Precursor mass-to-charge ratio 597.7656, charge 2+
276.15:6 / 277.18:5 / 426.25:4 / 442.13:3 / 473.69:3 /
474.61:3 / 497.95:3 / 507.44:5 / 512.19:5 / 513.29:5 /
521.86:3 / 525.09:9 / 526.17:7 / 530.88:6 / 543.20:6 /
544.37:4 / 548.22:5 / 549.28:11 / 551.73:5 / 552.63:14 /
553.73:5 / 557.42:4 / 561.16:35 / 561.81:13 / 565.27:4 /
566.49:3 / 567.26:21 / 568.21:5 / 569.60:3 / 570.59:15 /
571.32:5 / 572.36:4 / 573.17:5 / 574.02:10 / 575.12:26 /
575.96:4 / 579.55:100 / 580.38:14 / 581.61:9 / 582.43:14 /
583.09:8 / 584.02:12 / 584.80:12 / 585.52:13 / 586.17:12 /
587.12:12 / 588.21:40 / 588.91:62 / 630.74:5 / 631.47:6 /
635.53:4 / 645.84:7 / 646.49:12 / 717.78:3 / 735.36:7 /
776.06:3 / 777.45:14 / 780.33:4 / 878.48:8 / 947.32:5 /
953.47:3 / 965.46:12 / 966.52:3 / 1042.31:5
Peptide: DNSTMGYMAAK[+6.0201]
ID confidence: 0.99
Mods: a heavy SILAC label on K11; Chemical formula: C42[13C]6H77N13O18S2; Calculated mass: 1193.5152 Da; Error: +1.2 ppm; Share of listed intensity explained: 20%; Bonds covered: 5 of 10; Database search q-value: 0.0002; Protein match: Heat shock protein HSP 90-alpha (Hsp90aa1, P07901); Residues: 622-632; Stretches of unproven order: D1-N2, G6-Y7, M8-K11
Fragment matches:
ion	m/z
y4	426.25
b5	549.28
y5-H2O	571.32
prec-H2O^2	588.91
y6	646.49
y7	777.45
y8	878.48
b9-H2O	953.47
y9	965.46
y9 M+1	966.52

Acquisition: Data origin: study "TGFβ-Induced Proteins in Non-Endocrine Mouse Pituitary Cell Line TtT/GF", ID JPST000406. Organism: Mus musculus. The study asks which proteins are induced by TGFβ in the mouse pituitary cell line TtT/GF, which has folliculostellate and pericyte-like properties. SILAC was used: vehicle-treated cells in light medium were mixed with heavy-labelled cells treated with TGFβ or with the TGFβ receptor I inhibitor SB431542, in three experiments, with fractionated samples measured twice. Recorded for this sample: strain: TtT/GF; material: cultured cells; silac mix: vehicle (light) and TGFβ (heavy); fraction: fraction 11. The proteins were cleaved with trypsin. Recorded on LTQ Orbitrap. Fragment tolerance: 0.5 m/z.